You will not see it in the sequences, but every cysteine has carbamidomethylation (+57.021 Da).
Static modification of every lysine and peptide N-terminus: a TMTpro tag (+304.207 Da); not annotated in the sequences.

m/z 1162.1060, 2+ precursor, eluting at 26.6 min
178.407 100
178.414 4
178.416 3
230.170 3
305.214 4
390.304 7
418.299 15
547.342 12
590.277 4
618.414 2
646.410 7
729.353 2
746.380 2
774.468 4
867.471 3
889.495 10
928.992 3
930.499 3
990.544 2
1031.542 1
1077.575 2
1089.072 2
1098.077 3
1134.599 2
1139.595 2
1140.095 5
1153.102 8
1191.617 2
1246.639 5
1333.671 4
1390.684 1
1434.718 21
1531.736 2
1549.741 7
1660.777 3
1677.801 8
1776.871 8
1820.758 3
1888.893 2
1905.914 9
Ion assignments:
tag ion: 305.214
a(1): 390.304
b(1): 418.299
b(2): 547.342
y(6): 590.277
a(3): 618.414
b(3): 646.410
y(7)-NH3: 729.353
y(7): 746.380
b(4): 774.468
b(14)^2: 867.471
b(5): 889.495
y(9): 930.499
b(6): 990.544
y(10): 1031.542
b(7): 1077.575
b(19)^2: 1089.072
b(8): 1134.599
prec-H2O^2: 1153.102
b(9): 1191.617
y(13): 1246.639
y(14): 1333.671
y(15): 1434.718
y(16)-H2O: 1531.736
y(16): 1549.741
y(17)-NH3: 1660.777
y(17): 1677.801
y(18): 1776.871
y(19)-NH3: 1888.893
y(19): 1905.914
Best hit: IEVQDTSGGTTALRPSASTQ
Confidence in the match: 99%
Modified residues: only the fixed ones
Molecular formula: C90[13C]7H164N26[15N]2O37
Theoretical neutral mass: 2322.1988 Da
Error: -0.6 ppm
Intensity explained: 56%
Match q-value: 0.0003
Neutral mass: 2322.197 Da

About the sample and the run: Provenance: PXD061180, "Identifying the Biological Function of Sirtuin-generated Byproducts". Sample from Homo sapiens. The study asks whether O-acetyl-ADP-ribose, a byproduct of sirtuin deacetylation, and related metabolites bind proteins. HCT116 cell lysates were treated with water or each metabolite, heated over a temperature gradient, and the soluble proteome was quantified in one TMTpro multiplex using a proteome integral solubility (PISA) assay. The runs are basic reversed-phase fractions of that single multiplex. Sample details: strain: HCT116; material: cell lysate; extract: soluble fraction after 48-58 °C heat gradient; multiplexed treatments: water control, O-acetyl-ADP-ribose, ADP-ribose, nicotinamide, NAD, AMP (1 mM each). Proteolysis was carried out with trypsin. The instrument in this experiment was Orbitrap Fusion Lumos; ions were fragmented by HCD.